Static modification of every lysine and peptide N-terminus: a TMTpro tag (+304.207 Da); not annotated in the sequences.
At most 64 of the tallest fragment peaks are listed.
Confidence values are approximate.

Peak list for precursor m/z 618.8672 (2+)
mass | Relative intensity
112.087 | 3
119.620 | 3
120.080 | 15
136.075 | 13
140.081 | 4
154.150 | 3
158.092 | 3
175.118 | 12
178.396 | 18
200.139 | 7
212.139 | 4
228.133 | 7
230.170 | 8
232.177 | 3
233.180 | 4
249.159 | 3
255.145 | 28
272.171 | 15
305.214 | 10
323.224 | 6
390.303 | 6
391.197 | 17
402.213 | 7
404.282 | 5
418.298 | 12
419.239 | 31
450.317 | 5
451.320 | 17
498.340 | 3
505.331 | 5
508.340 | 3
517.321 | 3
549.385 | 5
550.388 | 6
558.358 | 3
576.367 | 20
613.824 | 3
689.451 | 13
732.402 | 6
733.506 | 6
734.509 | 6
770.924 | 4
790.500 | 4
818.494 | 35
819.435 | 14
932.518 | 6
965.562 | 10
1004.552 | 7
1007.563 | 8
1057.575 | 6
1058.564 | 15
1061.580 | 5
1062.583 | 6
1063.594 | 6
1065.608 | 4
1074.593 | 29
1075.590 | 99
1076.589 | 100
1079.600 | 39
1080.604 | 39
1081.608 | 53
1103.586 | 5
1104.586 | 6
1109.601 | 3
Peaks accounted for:
y1 +R	175.118
y2 +P	272.171
y3 +F	419.239
y6 +AIE	732.402
y7 +S	819.435
b1 +L	418.298
b2 +S	505.331
b3 +A	576.367
b4 +I	689.451
b5 +E	818.494
b6 +F	965.562
y1-NH3	158.092
y2-NH3	255.145
y3-NH3	402.213
b3-H2O	558.358
a1	390.303
a5	790.500
R-NH3 immonium	112.087
F immonium	120.080
tag ion	305.214
Assignment: LSAIEFPR, 99%
Monoisotopic mass: 1235.7199 Da
Cleavages seen: 7 of 7
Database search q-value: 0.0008
Source protein: Zinc-regulated transporter 1 (ZRT1, P32804)
Location: 269-276
Measured neutral mass: 1235.720 Da

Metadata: organism=Saccharomyces cerevisiae. Proteolytic enzyme: trypsin. MS2 fragmentation method: HCD.